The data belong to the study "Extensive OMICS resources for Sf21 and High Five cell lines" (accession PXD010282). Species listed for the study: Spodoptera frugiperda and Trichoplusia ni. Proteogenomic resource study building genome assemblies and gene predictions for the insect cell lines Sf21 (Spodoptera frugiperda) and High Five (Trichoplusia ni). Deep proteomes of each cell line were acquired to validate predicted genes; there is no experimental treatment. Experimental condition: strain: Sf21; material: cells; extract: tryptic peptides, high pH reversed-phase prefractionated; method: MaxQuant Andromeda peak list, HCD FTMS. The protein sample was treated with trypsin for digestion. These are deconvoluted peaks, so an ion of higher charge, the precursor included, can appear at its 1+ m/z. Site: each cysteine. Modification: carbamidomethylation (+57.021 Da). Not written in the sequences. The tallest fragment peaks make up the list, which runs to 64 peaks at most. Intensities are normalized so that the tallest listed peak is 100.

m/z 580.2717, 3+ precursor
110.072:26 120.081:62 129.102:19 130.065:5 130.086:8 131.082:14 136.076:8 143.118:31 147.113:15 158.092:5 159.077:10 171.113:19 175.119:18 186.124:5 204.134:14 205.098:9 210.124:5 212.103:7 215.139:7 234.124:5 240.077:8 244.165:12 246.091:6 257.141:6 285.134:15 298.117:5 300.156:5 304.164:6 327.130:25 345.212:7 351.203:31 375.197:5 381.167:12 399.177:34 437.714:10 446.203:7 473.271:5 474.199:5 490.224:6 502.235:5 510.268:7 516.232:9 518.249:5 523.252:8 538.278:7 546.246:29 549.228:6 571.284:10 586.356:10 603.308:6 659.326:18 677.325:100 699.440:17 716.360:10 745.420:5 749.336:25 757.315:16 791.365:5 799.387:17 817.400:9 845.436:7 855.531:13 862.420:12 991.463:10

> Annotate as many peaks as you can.
mz,ion
147.113,y1 +K
204.134,y2 +G
351.203,y3 +F
523.252,y5 +GD
677.325,y7 +PG
791.365,y8 +N
399.177,b3 +NFH
546.246,b4 +F
659.326,b5 +I
817.400,b7 +GT
129.102,y1-H2O
130.086,y1-NH3
186.124,y2-H2O
381.167,b3-H2O
799.387,b7-H2O
234.124,a2
518.249,a4
131.082,int(GT-CO)
143.118,int(IG-CO)
159.077,int(GT)
171.113,int(IG)
205.098,int(FG)
212.103,int(NP)
246.091,int(MN)
257.141,int(FH-CO)
285.134,int(FH)
327.130,int(PGGD)
474.199,int(PGGDF)
110.072,imm. H
120.081,imm. F

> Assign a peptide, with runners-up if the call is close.
NFHFIGTMNPGGDFGK
Confidence in the match: 99%
Next best: none in contention

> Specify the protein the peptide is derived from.
Midasin (LOC118265815, A0A9R0DP61, Spodoptera frugiperda), residues 1481 to 1496; it is shared, with other genes numbering 2.

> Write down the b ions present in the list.
b3, b4, b5 and b7.